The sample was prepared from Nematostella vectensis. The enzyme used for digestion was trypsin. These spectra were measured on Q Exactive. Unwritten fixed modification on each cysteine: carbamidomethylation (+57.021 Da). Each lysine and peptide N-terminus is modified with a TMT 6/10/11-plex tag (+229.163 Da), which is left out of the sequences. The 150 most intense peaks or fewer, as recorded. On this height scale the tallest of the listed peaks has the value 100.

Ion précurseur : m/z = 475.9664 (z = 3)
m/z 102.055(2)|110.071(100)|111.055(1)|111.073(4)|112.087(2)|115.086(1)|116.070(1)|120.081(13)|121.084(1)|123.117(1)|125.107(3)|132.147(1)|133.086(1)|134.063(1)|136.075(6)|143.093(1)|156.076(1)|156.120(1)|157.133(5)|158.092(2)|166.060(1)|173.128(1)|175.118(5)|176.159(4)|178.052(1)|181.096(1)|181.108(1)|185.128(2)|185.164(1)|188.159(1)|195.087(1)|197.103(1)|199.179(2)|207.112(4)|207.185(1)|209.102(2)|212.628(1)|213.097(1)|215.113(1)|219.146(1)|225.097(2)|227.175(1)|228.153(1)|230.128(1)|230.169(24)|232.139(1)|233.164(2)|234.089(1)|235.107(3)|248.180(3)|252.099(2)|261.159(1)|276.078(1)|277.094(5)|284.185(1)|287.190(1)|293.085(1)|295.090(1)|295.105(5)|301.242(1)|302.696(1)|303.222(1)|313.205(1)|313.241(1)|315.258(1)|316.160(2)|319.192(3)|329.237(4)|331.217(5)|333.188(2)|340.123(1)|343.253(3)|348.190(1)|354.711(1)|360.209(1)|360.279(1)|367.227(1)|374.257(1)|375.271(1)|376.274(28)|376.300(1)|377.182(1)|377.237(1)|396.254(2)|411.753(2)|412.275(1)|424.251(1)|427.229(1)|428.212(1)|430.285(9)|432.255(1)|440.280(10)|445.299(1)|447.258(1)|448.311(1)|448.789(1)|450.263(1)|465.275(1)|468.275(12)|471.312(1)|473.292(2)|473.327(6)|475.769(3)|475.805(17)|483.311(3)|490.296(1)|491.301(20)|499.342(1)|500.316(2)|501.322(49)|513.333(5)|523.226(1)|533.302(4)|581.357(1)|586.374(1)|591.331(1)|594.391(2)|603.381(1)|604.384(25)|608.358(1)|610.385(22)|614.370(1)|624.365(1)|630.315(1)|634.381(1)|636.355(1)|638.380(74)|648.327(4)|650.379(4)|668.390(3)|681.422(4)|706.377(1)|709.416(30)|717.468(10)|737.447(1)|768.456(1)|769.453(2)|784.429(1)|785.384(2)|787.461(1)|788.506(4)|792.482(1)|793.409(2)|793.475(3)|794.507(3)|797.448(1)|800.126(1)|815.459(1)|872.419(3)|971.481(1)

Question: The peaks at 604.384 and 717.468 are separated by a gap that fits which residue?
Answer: Subtraction gives 113.084, which matches the residue mass of leucine or isoleucine (L/I) (113.084).

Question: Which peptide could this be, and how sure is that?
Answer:
#1 LSAHAIIDK - 99%

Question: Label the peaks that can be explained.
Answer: 376.274 [y1], 491.301 [y2], 604.384 [y3], 302.696 [y3++], 717.468 [y4], 788.506 [y5], 343.253 [b1], 430.285 [b2], 501.322 [b3], 638.380 [b4], 709.416 [b5], 411.753 [b6++], 473.292 [y2-H2O], 586.374 [y3-H2O], 490.296 [y7-NH3++], 412.275 [b2-H2O], 483.311 [b3-H2O], 315.258 [a1], 473.327 [a3], 610.385 [a4], 681.422 [a5], 157.133 [internal-AI-CO], 181.108 [internal-AH-CO], 185.128 [internal-AI], 199.179 [internal-II-CO], 209.102 [internal-AH], 227.175 [internal-II], 110.071 [imm H], 230.169 [tag ion], 111.073 [imm H M+1]

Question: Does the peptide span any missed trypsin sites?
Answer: No, none.

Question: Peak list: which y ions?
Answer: y1, y2, y3, y4 and y5.

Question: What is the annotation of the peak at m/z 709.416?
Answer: The ion b5 accounts for m/z 709.416: the first 5 residues (LSAHA), charge 1+.

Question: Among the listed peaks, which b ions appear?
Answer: b1, b2, b3, b4, b5 and b6.